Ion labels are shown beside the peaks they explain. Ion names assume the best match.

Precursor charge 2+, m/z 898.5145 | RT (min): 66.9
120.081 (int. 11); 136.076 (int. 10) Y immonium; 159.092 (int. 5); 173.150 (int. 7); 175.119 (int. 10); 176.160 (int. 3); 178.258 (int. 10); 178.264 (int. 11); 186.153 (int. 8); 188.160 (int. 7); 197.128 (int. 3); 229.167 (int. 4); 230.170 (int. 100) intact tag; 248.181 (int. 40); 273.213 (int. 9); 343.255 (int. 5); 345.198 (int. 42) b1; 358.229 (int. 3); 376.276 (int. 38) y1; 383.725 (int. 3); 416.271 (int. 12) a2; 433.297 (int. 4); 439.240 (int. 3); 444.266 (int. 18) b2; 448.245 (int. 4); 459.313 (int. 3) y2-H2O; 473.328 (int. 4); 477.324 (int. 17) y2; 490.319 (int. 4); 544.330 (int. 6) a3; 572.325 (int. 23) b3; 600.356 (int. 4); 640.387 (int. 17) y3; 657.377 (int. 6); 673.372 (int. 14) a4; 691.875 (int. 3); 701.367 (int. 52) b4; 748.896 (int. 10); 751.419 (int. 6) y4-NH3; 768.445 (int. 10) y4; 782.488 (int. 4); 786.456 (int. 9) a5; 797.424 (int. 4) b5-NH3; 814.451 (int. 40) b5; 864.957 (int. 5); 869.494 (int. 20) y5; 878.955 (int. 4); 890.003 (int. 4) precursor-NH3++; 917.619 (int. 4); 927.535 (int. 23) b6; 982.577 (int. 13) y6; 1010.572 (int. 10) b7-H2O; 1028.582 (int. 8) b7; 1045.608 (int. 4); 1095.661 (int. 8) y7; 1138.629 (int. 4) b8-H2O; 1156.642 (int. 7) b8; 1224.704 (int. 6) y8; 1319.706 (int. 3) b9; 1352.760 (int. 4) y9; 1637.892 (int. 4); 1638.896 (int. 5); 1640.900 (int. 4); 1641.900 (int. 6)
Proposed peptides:
#1 [TMT6plex]-DVQELLTQYTK[TMT6plex]	very high, 99%
PTMs: a TMT 6/10/11-plex tag on the N-terminus and a TMT 6/10/11-plex tag on K11
Monoisotopic mass: 1795.0133 Da
Share of listed intensity explained: 71%
Bond coverage: 10 of 10
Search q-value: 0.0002
Order taken from the database: none

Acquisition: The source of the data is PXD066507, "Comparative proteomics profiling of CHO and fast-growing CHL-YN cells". The sample material stems from Cricetulus griseus. RIPA lysis, DTT/iodoacetamide, SP3 cleanup, on-bead trypsin digestion, TMT10plex labelling, pooling, basic reversed-phase fractionation into 24 fractions; nanoLC C18 90 min gradient, Orbitrap Fusion Lumos, data-dependent top-15 HCD MS2. Conditions of this sample: tmt channels: CHO-K1-IgG cells, CHL-YN-IgG cells, lung tissue (triplicates); fraction: 12. Protein cleavage by trypsin. For these measurements the instrument was Orbitrap Fusion Lumos and fragmentation was done by HCD.